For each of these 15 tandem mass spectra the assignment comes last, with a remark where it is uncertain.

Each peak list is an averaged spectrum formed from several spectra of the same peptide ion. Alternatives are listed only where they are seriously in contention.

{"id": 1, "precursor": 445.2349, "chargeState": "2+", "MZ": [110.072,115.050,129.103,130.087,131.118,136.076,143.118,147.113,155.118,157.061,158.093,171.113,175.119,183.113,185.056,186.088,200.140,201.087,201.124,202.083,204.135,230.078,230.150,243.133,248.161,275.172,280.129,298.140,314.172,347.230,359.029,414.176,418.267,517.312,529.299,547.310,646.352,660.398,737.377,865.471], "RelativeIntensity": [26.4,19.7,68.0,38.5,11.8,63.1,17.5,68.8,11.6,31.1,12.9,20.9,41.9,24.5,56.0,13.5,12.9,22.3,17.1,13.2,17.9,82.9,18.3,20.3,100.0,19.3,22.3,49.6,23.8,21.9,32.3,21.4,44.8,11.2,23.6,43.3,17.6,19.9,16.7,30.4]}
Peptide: NN[Deamidated]IEAVTK [medium, 65%]; alternatively N[Deamidated]NIEAVTK [very low, 30%]
The peaks do not settle the modification site.
Peaks accounted for (first sequence): y2 248.161, b2 230.078, y1 147.113, y1-H2O 129.103, y4 418.267, y5 547.310, y1-NH3 130.087, IEA internal 314.172, y5-H2O 529.299, EA internal 201.087, y3 347.230, AV internal 171.113, IE internal 243.133, y6 660.398, y2-H2O 230.150, AV-CO internal 143.118, y4-NH3 2+ 201.124, a2 202.083

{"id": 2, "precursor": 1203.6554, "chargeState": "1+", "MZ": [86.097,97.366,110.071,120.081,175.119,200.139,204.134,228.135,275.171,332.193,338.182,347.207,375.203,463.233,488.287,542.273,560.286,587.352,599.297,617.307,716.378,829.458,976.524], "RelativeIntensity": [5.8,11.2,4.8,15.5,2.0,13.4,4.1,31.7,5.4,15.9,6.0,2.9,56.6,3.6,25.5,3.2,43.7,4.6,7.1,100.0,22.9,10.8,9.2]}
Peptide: NIFLVGPMGAGK [high, 99%]
Peaks accounted for: y7 617.307, b3 375.203, y6 560.286, b2 228.135, b4 488.287, y8 716.378, y4 332.193, imm F 120.081, a2 200.139, y9 829.458, y10 976.524, imm L/I 86.097, y3 275.171, b5 587.352, y2 204.134, y5 463.233, a3 347.207

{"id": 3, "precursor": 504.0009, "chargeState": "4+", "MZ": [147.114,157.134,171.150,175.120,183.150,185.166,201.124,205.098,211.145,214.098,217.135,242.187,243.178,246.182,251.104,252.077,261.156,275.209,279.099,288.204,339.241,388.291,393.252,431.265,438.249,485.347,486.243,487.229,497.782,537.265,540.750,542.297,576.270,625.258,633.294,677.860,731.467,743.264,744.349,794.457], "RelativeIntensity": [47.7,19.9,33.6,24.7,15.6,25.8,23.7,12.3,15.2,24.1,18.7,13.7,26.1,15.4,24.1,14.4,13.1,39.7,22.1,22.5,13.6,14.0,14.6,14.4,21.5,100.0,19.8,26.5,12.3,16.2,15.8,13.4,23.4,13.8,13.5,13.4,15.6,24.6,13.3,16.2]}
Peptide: MSNKPFHY[Phospho]QAPFPLKK [medium, 65%]; alternatively MS[Phospho]NKPFHYQAPFPLKK [very low, 20%]
The peaks do not settle the modification site.
Peaks accounted for (first sequence): y4 485.347, y1 147.114, y2 275.209, y4 2+ 243.178, y3 388.291, PLK internal 339.241

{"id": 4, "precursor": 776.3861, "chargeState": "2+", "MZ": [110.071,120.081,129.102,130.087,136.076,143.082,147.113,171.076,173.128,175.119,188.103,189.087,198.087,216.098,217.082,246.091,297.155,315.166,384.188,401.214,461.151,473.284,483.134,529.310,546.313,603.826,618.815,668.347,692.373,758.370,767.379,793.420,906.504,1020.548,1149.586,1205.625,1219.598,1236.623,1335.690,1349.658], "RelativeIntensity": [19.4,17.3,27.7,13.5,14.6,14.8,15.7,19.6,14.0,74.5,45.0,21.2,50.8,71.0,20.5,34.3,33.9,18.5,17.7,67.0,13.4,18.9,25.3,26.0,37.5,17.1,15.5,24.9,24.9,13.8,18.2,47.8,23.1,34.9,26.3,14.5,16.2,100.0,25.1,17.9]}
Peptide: N[Deamidated]TVSENLTYKPER [high, 99%]
Peaks accounted for: y10 1236.623, y1 175.119, y3 401.214, y6 793.420, y8 1020.548, y9 1149.586, y4 529.310, y11 1335.690, y11 2+ 668.347, y5 692.373, y7 906.504, a2 189.087, b2 217.082, precursor-H2O 2+ 767.379, y3-NH3 384.188, y10-NH3 1219.598, y10 2+ 618.815, imm Y 136.076

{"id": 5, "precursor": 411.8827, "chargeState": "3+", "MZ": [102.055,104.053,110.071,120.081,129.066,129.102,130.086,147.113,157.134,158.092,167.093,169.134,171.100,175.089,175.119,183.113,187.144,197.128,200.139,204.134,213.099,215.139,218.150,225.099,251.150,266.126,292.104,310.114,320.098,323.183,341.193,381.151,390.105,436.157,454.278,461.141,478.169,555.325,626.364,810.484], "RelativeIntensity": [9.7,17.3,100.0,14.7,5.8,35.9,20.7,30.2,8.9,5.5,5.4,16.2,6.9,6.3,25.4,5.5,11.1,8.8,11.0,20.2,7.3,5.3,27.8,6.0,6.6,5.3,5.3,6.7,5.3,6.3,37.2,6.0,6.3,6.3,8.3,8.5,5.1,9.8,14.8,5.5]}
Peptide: NDGHAIATIHGK [high, 99%]
Peaks accounted for: imm H 110.071, y3 341.193, y1-H2O 129.102, y1 147.113, y1-NH3 130.086, y2 204.134, y6 626.364, TI-CO internal 187.144, y5 555.325, TI-H2O internal 197.128, y4 454.278, y3 2+ 171.100, DGH internal 310.114, IH internal 251.150, y3-H2O 323.183, DGHA internal 381.151, y8 810.484, TI internal 215.139, GHA internal 266.126, b5-NH3 478.169

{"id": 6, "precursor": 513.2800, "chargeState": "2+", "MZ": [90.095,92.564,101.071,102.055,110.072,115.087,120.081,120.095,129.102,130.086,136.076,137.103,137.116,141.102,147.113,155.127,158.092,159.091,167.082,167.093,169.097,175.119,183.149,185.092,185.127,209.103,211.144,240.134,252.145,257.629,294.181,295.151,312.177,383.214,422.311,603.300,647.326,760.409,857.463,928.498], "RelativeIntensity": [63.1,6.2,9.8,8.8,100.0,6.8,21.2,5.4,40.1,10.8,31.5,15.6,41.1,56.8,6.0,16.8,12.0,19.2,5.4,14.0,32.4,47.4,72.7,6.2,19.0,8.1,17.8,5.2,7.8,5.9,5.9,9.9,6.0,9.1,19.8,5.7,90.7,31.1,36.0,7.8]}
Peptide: PAPITYAHR [high, 99%]
Peaks accounted for: imm H 110.072, y5 647.326, PI-CO internal 183.149, a2 141.102, y1 175.119, y7 857.463, b2 169.097, imm Y 136.076, y6 760.409, PI internal 211.144, y1-NH3 158.092, y2-NH3 295.151, y3 383.214, AH internal 209.103, y8 928.498, y2 312.177

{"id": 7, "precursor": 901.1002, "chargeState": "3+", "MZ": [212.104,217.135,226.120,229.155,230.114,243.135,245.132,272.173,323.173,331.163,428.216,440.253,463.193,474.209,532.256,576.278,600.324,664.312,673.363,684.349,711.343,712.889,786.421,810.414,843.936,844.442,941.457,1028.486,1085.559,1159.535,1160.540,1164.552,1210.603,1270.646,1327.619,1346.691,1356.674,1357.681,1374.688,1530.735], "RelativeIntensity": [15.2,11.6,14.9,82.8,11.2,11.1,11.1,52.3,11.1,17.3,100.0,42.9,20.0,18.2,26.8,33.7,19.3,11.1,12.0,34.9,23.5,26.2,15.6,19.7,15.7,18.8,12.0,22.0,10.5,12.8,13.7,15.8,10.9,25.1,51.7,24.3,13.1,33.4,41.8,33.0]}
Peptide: NYGPDRVAGFSPIPAMSMVSYASGAR [fairly high, 90%]
Peaks accounted for: b8-H2O 2+ 428.216, y13 1327.619, b13 1374.688, a13 1346.691, y7 711.343, y10 1028.486, y8 810.414, b11 1164.552, y11 isotope 1160.540, b13-H2O 1356.674, y11 1159.535, y9 941.457, y13 2+ 664.312

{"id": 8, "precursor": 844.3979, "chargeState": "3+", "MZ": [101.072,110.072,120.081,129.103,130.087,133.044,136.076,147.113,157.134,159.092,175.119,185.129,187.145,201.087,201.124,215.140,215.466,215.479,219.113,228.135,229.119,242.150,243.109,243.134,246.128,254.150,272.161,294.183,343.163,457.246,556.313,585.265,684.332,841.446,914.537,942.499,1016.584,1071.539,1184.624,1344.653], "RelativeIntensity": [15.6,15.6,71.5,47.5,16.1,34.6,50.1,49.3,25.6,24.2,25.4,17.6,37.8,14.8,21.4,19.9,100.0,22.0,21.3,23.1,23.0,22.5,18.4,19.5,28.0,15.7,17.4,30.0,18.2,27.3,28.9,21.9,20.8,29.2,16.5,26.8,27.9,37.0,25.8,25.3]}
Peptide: N[Deamidated]QDGAVVGC[Carbamidomethyl]TALC[Carbamidomethyl]IETGEVVYFK [fairly high, 90%]
Peaks accounted for: imm F 120.081, imm Y 136.076, y1 147.113, y1-H2O 129.103, y9 1071.539, imm C(cam) 133.044, y2 294.183, y7 841.446, y4 556.313, y3 457.246, y8 942.499, y10 1184.624, y11 1344.653, GAV internal 228.135, DGAV internal 343.163, y1-NH3 130.087, imm Q 101.072

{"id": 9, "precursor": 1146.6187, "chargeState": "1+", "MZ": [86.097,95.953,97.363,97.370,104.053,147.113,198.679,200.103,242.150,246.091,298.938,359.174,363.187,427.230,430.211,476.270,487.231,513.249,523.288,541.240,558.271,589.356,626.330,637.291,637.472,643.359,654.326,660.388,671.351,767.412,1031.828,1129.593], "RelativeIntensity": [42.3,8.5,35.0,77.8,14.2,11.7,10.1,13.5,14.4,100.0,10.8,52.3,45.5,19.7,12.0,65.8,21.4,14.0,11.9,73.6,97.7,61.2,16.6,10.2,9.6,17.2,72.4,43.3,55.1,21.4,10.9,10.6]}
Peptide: MNIQALLSEK [high, 99%]
Peaks accounted for: b2 246.091, b5 558.271, b5-NH3 541.240, b6-NH3 654.326, y4 476.270, y5 589.356, b6 671.351, b3 359.174, y3 363.187, y6 660.388, imm L/I 86.097, b7-NH3 767.412, b4 487.231, NIQA internal 427.230, y6-NH3 643.359, IQ internal 242.150, imm M 104.053, QA internal 200.103, y1 147.113, precursor-NH3 1129.593

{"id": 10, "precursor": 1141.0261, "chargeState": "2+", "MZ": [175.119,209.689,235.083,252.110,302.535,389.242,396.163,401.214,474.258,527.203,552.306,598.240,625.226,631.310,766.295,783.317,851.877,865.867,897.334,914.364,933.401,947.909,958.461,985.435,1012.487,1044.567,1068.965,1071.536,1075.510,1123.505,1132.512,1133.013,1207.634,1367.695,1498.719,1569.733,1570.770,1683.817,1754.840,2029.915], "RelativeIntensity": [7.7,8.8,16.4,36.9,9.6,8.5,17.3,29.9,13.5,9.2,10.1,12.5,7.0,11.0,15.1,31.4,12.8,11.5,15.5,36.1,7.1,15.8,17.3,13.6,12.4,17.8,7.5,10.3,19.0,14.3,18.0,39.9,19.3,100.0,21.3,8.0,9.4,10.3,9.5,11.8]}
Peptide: NHGSMANAMPQALGAQATEPER [high, 99%]
Peaks accounted for: y13 1367.695, precursor-NH3 2+ isotope 1133.013, b2 252.110, b9 914.364, b8 783.317, y3 401.214, y14 1498.719, y21-NH3 2+ 1075.510, precursor-NH3 2+ 1132.512, y9 958.461, b4 396.163, b2-NH3 235.083, b9-NH3 897.334, b8-NH3 766.295, b6 598.240, y20 2029.915, y5 631.310, y16 1683.817, y10 1071.536, y17 1754.840, b5 527.203, y1 175.119

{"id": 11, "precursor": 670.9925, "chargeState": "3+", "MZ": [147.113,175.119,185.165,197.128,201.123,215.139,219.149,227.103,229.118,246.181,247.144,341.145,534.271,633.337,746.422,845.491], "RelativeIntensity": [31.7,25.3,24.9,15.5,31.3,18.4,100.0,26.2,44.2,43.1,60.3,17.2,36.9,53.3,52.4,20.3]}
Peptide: NPEYWSPEYVLVC[Carbamidomethyl]NLK [fairly high, 90%]
Peaks accounted for: y5 633.337, y6 746.422, y4 534.271, y1 147.113, y7 845.491, b3 341.145

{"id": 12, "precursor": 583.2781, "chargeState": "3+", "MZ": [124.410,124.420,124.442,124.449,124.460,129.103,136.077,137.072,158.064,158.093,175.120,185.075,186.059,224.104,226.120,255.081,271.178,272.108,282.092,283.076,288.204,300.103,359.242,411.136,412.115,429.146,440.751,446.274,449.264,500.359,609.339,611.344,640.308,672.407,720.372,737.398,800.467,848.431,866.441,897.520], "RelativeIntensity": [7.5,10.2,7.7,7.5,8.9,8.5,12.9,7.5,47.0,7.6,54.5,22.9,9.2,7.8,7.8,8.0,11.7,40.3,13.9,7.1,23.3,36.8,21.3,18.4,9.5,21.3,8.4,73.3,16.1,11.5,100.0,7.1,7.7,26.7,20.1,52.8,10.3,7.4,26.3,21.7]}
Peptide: MS[Phospho]TTHNVPQGDLVLR [low, 45%]; alternatively MST[Phospho]THNVPQGDLVLR [very low, 25%]; alternatively MSTT[Phospho]HNVPQGDLVLR [very low, 20%]
The peaks do not settle the modification site.
Peaks accounted for (first sequence): y1 175.120, y6 672.407, y2 288.204, y8 897.520, y8 2+ 449.264, y2-NH3 271.178, y4 500.359, y7 800.467, y8-NH3 2+ 440.751, y1-NH3 158.093

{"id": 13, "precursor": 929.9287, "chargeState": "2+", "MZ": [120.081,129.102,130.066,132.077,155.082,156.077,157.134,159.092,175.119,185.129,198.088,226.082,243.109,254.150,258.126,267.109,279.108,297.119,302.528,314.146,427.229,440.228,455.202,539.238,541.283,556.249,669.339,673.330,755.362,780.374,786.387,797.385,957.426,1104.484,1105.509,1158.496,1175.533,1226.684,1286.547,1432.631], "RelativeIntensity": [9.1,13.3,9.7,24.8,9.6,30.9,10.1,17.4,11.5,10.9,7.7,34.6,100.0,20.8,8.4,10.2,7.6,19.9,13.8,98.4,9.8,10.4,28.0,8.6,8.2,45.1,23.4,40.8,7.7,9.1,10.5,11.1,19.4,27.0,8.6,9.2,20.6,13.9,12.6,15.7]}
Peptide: NQALEQAFC[Carbamidomethyl]QLTGNQH [high, 99%]
Peaks accounted for: b2 243.109, b3 314.146, y5 556.249, b2-NH3 226.082, y1 156.077, y4 455.202, y9 1104.484, y6 669.339, y10 1175.533, b3-NH3 297.119, y8 957.426, y12 1432.631, y7 797.385, AL internal 185.129, y2-NH3 267.109, AL-CO internal 157.134, b4 427.229, y10-NH3 1158.496, y7-NH3 780.374, imm F 120.081, b5-NH3 539.238, b7 755.362

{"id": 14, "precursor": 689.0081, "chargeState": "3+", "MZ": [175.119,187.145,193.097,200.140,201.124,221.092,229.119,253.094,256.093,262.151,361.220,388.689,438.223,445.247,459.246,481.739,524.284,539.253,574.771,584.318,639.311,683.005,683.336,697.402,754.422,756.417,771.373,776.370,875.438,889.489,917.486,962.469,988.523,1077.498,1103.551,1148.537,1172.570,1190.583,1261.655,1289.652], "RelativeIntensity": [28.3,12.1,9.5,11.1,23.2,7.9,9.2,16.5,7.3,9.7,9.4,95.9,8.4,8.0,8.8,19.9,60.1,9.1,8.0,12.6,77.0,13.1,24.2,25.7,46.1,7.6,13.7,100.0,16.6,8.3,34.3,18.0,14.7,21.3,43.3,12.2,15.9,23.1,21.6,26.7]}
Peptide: NLREAIGYADSVHDYVSR [high, 99%]
Peaks accounted for: y6 776.370, y6 2+ 388.689, y5 639.311, y4 524.284, b7 754.422, b10 1103.551, b8 917.486, y1 175.119, b12 1289.652, b6 697.402, precursor-NH3 3+ 683.336, b11 1190.583, a12 1261.655, y9 1077.498, y8 2+ 481.739, y8 962.469, y7 875.438, HD internal 253.094, b11-H2O 1172.570, b9 988.523, b14 2+ 771.373, precursor-H2O 3+ 683.005, b5 584.318, y10 1148.537, a2 200.140, y2 262.151, GY-CO internal 193.097, y3 361.220, y9 2+ 539.253, b8 2+ 459.246, y7 2+ 438.223, a8 889.489, y10 2+ 574.771, GY internal 221.092

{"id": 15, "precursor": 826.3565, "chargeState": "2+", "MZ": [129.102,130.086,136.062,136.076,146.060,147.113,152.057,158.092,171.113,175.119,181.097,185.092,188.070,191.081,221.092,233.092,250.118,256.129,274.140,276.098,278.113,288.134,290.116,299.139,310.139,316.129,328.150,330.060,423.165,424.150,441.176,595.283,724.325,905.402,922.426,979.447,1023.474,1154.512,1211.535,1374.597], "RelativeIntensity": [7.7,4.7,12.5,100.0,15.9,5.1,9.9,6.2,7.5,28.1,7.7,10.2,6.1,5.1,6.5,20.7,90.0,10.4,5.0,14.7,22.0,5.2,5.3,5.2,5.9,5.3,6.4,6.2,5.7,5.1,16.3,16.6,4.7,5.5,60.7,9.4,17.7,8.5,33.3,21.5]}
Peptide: NYYGMTPTEYQER [high, 99%]
Peaks accounted for: imm Y 136.076, a2 250.118, y7 922.426, y10 1211.535, y1 175.119, b2 278.113, y11 1374.597, MT internal 233.092, y8 1023.474, y4 595.283, b3 441.176, y9 1154.512, YG internal 221.092, PTE internal 328.150, y1-NH3 158.092, PTE-H2O internal 310.139, b3-H2O 423.165, y7-NH3 905.402, GMT internal 290.116, b3-NH3 424.150, y5 724.325

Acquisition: Sample from Escherichia coli. Fragmentation method: HCD.